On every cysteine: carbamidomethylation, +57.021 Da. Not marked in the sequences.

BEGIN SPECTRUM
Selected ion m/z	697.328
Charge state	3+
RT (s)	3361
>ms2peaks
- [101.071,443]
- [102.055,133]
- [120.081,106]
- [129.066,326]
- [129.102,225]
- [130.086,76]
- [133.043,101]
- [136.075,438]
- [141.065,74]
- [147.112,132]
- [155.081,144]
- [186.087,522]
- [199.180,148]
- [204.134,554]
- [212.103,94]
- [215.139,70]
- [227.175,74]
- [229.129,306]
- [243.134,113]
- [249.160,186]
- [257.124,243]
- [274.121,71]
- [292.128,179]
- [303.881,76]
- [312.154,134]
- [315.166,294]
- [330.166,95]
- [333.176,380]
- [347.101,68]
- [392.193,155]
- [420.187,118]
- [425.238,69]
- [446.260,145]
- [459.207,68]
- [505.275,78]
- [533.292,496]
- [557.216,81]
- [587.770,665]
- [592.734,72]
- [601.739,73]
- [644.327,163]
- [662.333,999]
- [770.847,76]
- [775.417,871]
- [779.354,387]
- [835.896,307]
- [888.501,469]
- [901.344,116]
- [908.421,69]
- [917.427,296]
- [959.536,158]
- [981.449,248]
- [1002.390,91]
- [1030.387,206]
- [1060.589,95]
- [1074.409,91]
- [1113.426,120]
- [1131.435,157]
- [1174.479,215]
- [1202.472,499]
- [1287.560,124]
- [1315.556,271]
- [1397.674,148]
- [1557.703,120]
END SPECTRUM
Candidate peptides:
#1 GAGAYICGEETALIESIEGK plus a sodium ion in place of a proton (+21.982 Da), site not determined	probable, 90%
Source protein: NADH dehydrogenase [ubiquinone] flavoprotein 1, mitochondrial (NDUFV1, P49821)
Position in protein: 200-219
Measured neutral mass: 2088.962 Da
Peak labels:
101.071 a2
102.055 imm E
129.066 b2
129.102 y1-H2O
130.086 y1-NH3
133.043 imm C(cam)
136.075 imm Y
147.112 y1
186.087 b3
199.180 internal-LI-CO
204.134 y2
215.139 internal-IE-CO
227.175 internal-LI
229.129 a4
243.134 internal-IE
257.124 b4
274.121 internal-IC
292.128 internal-GAY
312.154 internal-IES-H2O
315.166 y3-H2O
330.166 internal-IES
333.176 y3
392.193 a5
420.187 b5
446.260 y4
459.207 internal-ESIE
533.292 y5
644.327 y6-H2O
662.333 y6
770.847 y14-NH3 2+
775.417 y7
779.354 y14 2+
835.896 y15 2+
888.501 y8
901.344 b9
908.421 y16-H2O 2+
917.427 y16 2+
959.536 y9
981.449 y18 2+
1002.390 a10
1030.387 b10
1060.589 y10
1113.426 b11-H2O
1131.435 b11
1174.479 a12
1202.472 b12
1287.560 a13
1315.556 b13
1397.674 y13

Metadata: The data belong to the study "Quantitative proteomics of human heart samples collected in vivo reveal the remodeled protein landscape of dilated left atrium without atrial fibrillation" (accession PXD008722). Sampled organism(s): Homo sapiens. Sample conditions: material: right atrium biopsy; clinical group: mitral valve regurgitation; fraction: 2. Digestion of the proteins employed trypsin. The instrument was Q Exactive, and the fragmentation method was HCD.